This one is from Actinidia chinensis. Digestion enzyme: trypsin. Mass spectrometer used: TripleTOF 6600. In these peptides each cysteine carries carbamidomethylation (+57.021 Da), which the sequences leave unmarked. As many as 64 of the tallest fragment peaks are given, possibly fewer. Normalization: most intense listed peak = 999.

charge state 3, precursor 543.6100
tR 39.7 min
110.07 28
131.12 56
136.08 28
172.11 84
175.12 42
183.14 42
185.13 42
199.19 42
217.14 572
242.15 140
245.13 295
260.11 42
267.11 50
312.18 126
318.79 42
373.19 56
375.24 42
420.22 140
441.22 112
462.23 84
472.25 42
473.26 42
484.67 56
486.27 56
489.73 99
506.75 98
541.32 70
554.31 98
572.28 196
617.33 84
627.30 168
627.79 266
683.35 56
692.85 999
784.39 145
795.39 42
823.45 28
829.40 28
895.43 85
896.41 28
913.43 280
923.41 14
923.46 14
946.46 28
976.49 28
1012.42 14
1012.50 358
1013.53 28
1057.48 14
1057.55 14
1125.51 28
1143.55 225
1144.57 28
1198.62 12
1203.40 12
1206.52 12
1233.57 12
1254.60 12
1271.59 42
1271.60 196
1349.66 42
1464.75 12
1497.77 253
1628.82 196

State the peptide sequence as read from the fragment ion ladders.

Precursor neutral mass is 1627.808 Da (m/z 543.6100, charge state 3+).

y ions read from the C-terminal end; the starting point is water plus a proton (19.018):
y1 175.12: +156.10 = R
y2 312.18: +137.06 = H
y3 441.22: +129.04 = E
y4 554.31: +113.09 = L/I
y5 683.35: +129.04 = E
y6 784.39: +101.04 = T
y7 913.43: +129.04 = E
y8 1012.50: +99.07 = V
y9 1143.55: +131.05 = M
y10 1271.60: +128.05 = Q
y12 1497.77: +226.17 = a gap consistent with L/I + L/I
How far from the last y ion to MH+? 131.05 = M

From a start of one proton (1.007), the b ions read from the N-terminal end:
b2 245.13: +244.12 = possibly F + P, or L/I + M
b4 486.27: +241.14 = possibly L/I + Q
b5 617.33: +131.06 = M

Between the cleavages of b 245.13 and y 1497.77, by the precursor mass: 113.08 = L/I
Between the cleavages of b 245.13 and y 1271.60, by the precursor mass: 113.09 = L/I

Matched peptide: MLIQMVETELEHR. Calculated mass: 1627.806 Da. Telling L from I takes more than these masses.

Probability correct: 99%
Matched peaks:
mz,ion
110.07,imm H
175.12,y1
217.14,a2
242.15,IQ internal
245.13,b2
260.11,QM internal
267.11,EH internal
312.18,y2
441.22,y3
462.23,y11^3
486.27,b4
506.75,y8^2
554.31,y4
572.28,y9^2
617.33,b5
627.30,y10-18^2
627.79,y10-17^2
683.35,y5
692.85,y11^2
784.39,y6
895.43,y7-18
896.41,y7-17
913.43,y7
946.46,b8
1012.50,y8
1143.55,y9
1271.60,y10
1497.77,y12
1628.82,parent